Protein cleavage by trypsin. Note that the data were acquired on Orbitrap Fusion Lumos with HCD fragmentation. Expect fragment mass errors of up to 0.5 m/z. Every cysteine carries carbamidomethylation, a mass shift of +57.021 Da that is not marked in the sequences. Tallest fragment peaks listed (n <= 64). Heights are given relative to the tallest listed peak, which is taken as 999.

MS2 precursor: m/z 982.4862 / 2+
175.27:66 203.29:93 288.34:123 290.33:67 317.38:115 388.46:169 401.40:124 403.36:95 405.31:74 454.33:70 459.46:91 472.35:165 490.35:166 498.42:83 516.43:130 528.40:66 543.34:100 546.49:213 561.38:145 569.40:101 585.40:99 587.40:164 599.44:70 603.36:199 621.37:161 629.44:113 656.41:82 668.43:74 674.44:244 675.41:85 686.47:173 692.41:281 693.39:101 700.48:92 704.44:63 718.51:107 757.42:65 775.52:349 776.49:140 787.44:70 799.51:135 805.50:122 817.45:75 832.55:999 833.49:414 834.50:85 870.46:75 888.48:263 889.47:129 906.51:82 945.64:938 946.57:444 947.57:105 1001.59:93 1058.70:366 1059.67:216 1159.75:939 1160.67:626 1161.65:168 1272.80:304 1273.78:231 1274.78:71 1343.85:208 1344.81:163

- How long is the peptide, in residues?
  It contains 21 residues.

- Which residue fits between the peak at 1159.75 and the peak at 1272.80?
  The match is leucine or isoleucine (L/I): gap 113.05, residue mass 113.08.

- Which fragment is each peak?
  317.38 y3
388.46 y4
459.46 y5
546.49 y6
718.51 y8
775.52 y9
832.55 y10
945.64 y11
1058.70 y12
1159.75 y13
1272.80 y14
1343.85 y15
203.29 b2
290.33 b3
405.31 b4
621.37 b6
692.41 b7
805.50 b8
906.51 b9
528.40 y6-H2O
700.48 y8-H2O
757.42 y9-H2O
603.36 b6-H2O
674.44 b7-H2O
787.44 b8-H2O
888.48 b9-H2O
1001.59 b10-H2O
175.27 a2
675.41 b7-H2O isotope
693.39 b7 isotope
776.49 y9 isotope
833.49 y10 isotope
889.47 b9-H2O isotope
946.57 y11 isotope
1059.67 y12 isotope
1160.67 y13 isotope
1273.78 y14 isotope
1344.81 y15 isotope

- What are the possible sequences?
  AMSDSEAITIIGGGDSAAAVK, 99%

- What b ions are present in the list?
  b2, b3, b4, b6, b7, b8 and b9.

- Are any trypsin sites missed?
  Missed sites: 0.

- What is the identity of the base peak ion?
  That peak, m/z 832.55, is y10: the last 10 residues (GGGDSAAAVK), charge 1+.

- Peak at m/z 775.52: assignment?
  m/z 775.52: y9, the last 9 residues (GGDSAAAVK), charge 1+.